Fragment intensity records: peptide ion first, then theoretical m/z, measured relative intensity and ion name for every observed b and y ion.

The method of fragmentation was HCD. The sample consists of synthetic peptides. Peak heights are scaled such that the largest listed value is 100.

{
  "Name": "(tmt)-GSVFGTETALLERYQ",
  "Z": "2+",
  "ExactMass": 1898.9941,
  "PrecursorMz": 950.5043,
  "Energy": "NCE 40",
  "mass_to_charge": [147.08, 287.19, 310.14, 374.22, 466.24, 473.29, 595.28, 620.36, 677.38, 708.37, 778.43, 795.94, 821.45, 877.47, 892.49, 907.47, 993.54, 1008.52, 1079.56, 1122.58, 1192.64, 1223.63, 1280.65, 1305.73, 1427.72, 1434.77, 1526.78, 1613.82],
  "intensity": [18, 36, 21, 100, 39, 62, 8, 29, 20, 6, 16, 5, 5, 1, 6, 19, 13, 16, 22, 5, 10, 3, 10, 3, 10, 3, 2, 2],
  "assignment": ["y1", "b1", "y2", "b2", "y3", "b3", "y4", "b4", "b5", "y5", "b6", "b13^2+", "y6", "b14^2+", "y7", "b7", "y8", "b8", "b9", "y9", "b10", "y10", "y11", "b11", "y12", "b12", "y13", "y14"]
}

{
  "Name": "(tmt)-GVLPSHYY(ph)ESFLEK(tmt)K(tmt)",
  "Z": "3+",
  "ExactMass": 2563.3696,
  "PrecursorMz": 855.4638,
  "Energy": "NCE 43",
  "mass_to_charge": [287.19, 367.27, 376.28, 386.26, 410.75, 431.79, 488.33, 492.28, 499.34, 561.87, 596.40, 605.38, 613.79, 669.91, 678.32, 683.43, 721.83, 733.53, 791.42, 820.49, 862.58, 872.95, 941.48, 975.66, 983.55, 985.00, 1033.52, 1122.73, 1209.76, 1338.80],
  "intensity": [42, 9, 32, 100, 22, 5, 5, 9, 82, 3, 6, 7, 9, 2, 4, 37, 1, 10, 1, 10, 9, 3, 1, 6, 3, 1, 2, 2, 4, 2],
  "assignment": ["b1", "y2^2+", "y1", "b2", "b6^2+", "y3^2+", "y4^2+", "b7^2+", "b3", "y5^2+", "b4", "y6^2+", "b8^2+", "y7^2+", "b9^2+", "b5", "b10^2+", "y2", "y8^2+", "b6", "y3", "y9^2+", "y10^2+", "y4", "b7", "y11^2+", "y12^2+", "y5", "y6", "y7"]
}

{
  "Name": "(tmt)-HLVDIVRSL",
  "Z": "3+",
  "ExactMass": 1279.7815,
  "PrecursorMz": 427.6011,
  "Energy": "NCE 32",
  "mass_to_charge": [184.12, 219.13, 240.66, 290.19, 347.71, 367.23, 375.24, 474.30, 480.31, 579.38, 587.39, 694.41, 702.41, 801.48],
  "intensity": [8, 1, 8, 2, 15, 100, 6, 27, 54, 2, 24, 9, 59, 8],
  "assignment": ["b1^2+", "y2", "b2^2+", "b3^2+", "b4^2+", "b1", "y3", "y4", "b2", "b3", "y5", "b4", "y6", "y7"]
}

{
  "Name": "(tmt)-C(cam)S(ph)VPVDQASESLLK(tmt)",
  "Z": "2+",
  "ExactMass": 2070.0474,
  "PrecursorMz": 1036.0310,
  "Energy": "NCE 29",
  "mass_to_charge": [376.28, 390.20, 489.36, 557.20, 602.44, 656.27, 689.48, 818.52, 852.39, 905.55, 967.42, 976.59, 1095.47, 1104.65, 1166.51, 1219.67, 1415.79, 1514.86, 1681.86, 1695.79],
  "intensity": [53, 26, 25, 18, 8, 17, 19, 7, 7, 14, 31, 13, 5, 53, 4, 10, 100, 17, 3, 3],
  "assignment": ["y1", "b1", "y2", "b2", "y3", "b3", "y4", "y5", "b5", "y6", "b6", "y7", "b7", "y8", "b8", "y9", "y11", "y12", "y13", "b13"]
}

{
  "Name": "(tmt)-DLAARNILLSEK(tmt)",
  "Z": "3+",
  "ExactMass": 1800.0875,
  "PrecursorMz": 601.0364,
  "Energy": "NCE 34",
  "mass_to_charge": [592.35, 600.36, 601.38, 705.43, 728.96],
  "intensity": [2, 1, 100, 1, 1],
  "assignment": ["y3", "b4", "y8^2+", "y4", "y11^2+"]
}

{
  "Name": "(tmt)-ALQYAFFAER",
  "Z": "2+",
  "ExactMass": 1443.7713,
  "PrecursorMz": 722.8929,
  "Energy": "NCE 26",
  "mass_to_charge": [175.12, 301.21, 375.20, 414.29, 522.27, 542.35, 669.34, 705.41, 740.37, 776.45, 903.44, 923.52, 1031.49, 1070.59, 1141.62, 1144.58, 1270.67],
  "intensity": [100, 63, 7, 44, 7, 41, 13, 26, 19, 40, 29, 50, 38, 26, 18, 48, 55],
  "assignment": ["y1", "b1", "y3", "b2", "y4", "b3", "y5", "b4", "y6", "b5", "y7", "b6", "y8", "b7", "b8", "y9", "b9"]
}

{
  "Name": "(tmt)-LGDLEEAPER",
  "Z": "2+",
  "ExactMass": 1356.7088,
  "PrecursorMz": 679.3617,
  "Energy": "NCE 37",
  "mass_to_charge": [175.12, 304.16, 343.25, 400.28, 401.21, 472.25, 515.30, 601.29, 628.39, 730.34, 757.43, 843.42, 886.47, 957.51, 1015.47, 1054.56, 1183.60],
  "intensity": [95, 3, 28, 10, 30, 91, 100, 33, 30, 8, 70, 89, 91, 44, 45, 3, 23],
  "assignment": ["y1", "y2", "b1", "b2", "y3", "y4", "b3", "y5", "b4", "y6", "b5", "y7", "b6", "b7", "y9", "b8", "b9"]
}

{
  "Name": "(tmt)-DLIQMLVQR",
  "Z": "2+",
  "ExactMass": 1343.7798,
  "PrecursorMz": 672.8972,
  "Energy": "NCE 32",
  "mass_to_charge": [175.12, 303.18, 345.20, 402.25, 458.28, 515.33, 571.37, 646.37, 699.42, 774.43, 830.46, 887.51, 943.55, 1000.60, 1042.62, 1170.68],
  "intensity": [97, 14, 83, 14, 68, 20, 72, 29, 84, 59, 100, 59, 95, 78, 76, 36],
  "assignment": ["y1", "y2", "b1", "y3", "b2", "y4", "b3", "y5", "b4", "y6", "b5", "y7", "b6", "y8", "b7", "b8"]
}

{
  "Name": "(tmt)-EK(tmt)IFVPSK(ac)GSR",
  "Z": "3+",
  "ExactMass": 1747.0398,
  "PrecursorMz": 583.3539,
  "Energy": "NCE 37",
  "mass_to_charge": [175.12, 319.17, 337.19, 358.74, 359.21, 415.28, 488.82, 538.35, 576.31, 630.39, 673.36, 695.42, 715.44, 743.96, 772.43, 787.47, 829.55, 919.50, 976.62, 1032.58, 1075.69],
  "intensity": [20, 5, 14, 21, 13, 35, 100, 66, 6, 14, 91, 19, 7, 7, 18, 10, 4, 17, 10, 5, 9],
  "assignment": ["y1", "y3", "y6^2+", "b2^2+", "b1", "b3^2+", "b4^2+", "b5^2+", "y5", "b7^2+", "y6", "y10^2+", "b8^2+", "b9^2+", "y7", "b10^2+", "b3", "y8", "b4", "y9", "b5"]
}